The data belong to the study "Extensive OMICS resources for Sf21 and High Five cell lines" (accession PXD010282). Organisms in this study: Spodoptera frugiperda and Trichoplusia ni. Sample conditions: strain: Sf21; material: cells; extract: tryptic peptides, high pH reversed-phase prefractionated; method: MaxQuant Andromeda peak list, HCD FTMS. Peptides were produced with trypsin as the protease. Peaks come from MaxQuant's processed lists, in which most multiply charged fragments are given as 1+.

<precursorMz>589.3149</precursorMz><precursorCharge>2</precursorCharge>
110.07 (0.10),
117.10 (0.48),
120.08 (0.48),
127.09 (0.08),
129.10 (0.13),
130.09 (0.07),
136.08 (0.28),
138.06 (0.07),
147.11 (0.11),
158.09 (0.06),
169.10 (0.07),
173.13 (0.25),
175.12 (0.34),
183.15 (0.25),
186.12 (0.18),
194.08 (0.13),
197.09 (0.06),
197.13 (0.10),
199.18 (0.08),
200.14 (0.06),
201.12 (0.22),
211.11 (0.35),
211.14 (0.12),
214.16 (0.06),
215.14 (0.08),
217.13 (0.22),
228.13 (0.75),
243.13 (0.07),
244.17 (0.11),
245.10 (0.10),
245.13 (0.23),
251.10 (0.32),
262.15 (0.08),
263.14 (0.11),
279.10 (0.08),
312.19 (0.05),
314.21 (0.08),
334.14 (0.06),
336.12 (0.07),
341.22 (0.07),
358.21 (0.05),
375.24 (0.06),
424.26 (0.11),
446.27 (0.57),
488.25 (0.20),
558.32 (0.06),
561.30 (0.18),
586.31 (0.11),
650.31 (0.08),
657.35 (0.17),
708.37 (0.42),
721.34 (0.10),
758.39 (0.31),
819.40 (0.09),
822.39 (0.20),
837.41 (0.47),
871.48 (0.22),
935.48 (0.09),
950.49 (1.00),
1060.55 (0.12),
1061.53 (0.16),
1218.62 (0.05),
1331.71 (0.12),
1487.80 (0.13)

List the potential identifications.
* VQLEFDALSR (very strong, 99%)

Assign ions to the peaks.
y_8 at 950.49 | b_2 at 228.13 | y_4 at 446.27 | imm F at 120.08 | y_7 at 837.41 | y_6 at 708.37 | b_2-NH3 at 211.11 | y_1 at 175.12 | internal LS-CO at 173.13 | y_2-NH3 at 245.13 | internal LS at 201.12 | y_5 at 561.30 | y_9-NH3 at 1061.53 | y_9-H2O at 1060.55 | y_7-H2O at 819.40 | internal LE-CO at 215.14 | y_2 at 262.15 | internal LE at 243.13 | b_3 at 341.22 | y_3 at 375.24 | internal FDA at 334.14 | a_2 at 200.14 | y_1-NH3 at 158.09 | y_3-NH3 at 358.21